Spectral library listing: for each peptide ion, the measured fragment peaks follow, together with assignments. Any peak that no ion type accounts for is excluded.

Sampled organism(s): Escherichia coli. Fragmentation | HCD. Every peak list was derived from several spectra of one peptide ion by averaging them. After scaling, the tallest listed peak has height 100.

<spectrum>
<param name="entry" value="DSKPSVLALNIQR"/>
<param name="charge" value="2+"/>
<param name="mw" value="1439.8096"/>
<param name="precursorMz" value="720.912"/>
<x>175.071 175.119 266.149 284.160 313.151 331.161 397.245 530.305 555.837 619.884 643.389 712.401 714.425 827.512 926.579 1013.616 1110.664</x>
<h>3 17 5 7 10 4 3 5 6 7 8 3 18 24 6 12 100</h>
<ann>"a2" "y1" "internal-PSV-18" "internal-PSV" "b3-18" "b3" "internal-PSVL" "y4" "y10^2" "y11^2" "y5" "prec-17^2" "y6" "y7" "y8" "y9" "y10"</ann>
</spectrum>
Conf.: 99%

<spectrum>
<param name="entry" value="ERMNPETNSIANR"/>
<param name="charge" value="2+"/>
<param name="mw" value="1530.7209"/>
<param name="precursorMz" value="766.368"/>
<x>112.087 175.119 269.124 531.234 701.846 775.408 1001.500 1115.542 1172.528 1246.583</x>
<h>14 67 31 32 100 33 77 23 18 30</h>
<ann>"imm(R-17)" "y1" "b2-17" "b4" "y12^2" "y7" "y9" "y10" "b10" "y11"</ann>
</spectrum>
Conf.: 99%

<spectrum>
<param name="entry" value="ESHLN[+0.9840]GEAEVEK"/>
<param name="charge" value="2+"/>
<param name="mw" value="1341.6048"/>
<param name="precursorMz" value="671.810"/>
<x>102.055 110.071 129.102 130.086 147.113 223.155 225.098 251.150 258.145 276.155 302.098 336.130 354.141 366.177 373.135 375.224 439.228 449.214 467.225 563.772 575.304 582.252 750.303 761.367 768.313 821.340 839.351 876.394 950.384 968.396 989.479 1067.467</x>
<h>31 100 62 38 63 21 20 27 51 39 12 94 100 10 13 31 11 16 27 46 15 12 10 29 13 11 19 91 19 31 46 11</h>
<ann>"a1" "imm(H)" "y1-18" "y1-17" "y1" "internal-HL-28" "internal-SH" "internal-HL" "y2-18" "y2" "internal-N[+0.9840]GE" "b3-18" "b3" "internal-HLN[+0.9840]" "internal-N[+0.9840]GEA" "y3" "a4" "b4-18" "b4" "y10^2" "y5" "b5" "b7-18" "y7" "b7" "b8-18" "b8" "y8" "b9-18" "b9" "y9" "b10"</ann>
</spectrum>
Conf.: 99%